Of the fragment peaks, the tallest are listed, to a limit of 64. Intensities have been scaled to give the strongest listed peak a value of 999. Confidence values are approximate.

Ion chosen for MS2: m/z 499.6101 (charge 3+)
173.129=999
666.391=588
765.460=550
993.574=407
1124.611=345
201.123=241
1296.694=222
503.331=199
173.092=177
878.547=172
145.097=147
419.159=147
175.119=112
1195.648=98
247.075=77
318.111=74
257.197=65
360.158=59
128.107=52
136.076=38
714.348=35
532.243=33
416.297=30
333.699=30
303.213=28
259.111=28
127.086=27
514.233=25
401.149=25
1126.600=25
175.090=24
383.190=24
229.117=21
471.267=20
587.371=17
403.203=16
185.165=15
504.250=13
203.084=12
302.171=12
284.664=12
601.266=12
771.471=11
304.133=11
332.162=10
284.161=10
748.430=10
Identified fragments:
  136.076 Imm-Y
  145.097 int TA-CO
  173.092 int TA
  173.129 a2
  175.090 int AM-CO
  175.119 y1
  201.123 b2
  203.084 int AM
  229.117 int DI
  247.075 int MD
  284.161 b3-H2O
  302.171 b3
  303.213 y2
  304.133 int TAM
  318.111 int AMD
  333.699 y5 2+
  360.158 int MDI
  403.203 int VTAM
  416.297 y3
  419.159 int TAMD
  503.331 y4
  504.250 b5
  601.266 b6-H2O
  666.391 y5
  714.348 b7-H2O
  748.430 y6-NH3
  765.460 y6
  878.547 y7
  993.574 y8
  1124.611 y9
  1195.648 y10
  1296.694 y11
Shortlist:
* TVTAMDIVYSLKR, probability 99%
PTMs: none | Molecular formula: C66H113N17O20S | Calculated mass: 1495.8069 Da | Mass error: +1.1 ppm | Intensity explained: 93% | Backbone bonds with an ion: 11 of 12 | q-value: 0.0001 | Observed mass: 1495.808 Da | Order not shown by the fragments: T1-V2

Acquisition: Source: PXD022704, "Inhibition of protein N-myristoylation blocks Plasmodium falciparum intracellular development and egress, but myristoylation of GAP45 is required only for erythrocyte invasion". The sample was taken from Plasmodium falciparum 3D7. The sample: strain: 3D7; material: schizont-stage parasites (saponin-lysed infected erythrocytes); treatment: vehicle (DMSO); time: 11 hours labelling, 34 to 45 hours post-invasion; medium: RPMI 1640 with Albumax II; extract: YnMyr-labelled proteins, neutravidin enriched. The sample was digested using trypsin. The experiment used Q Exactive as its mass spectrometer.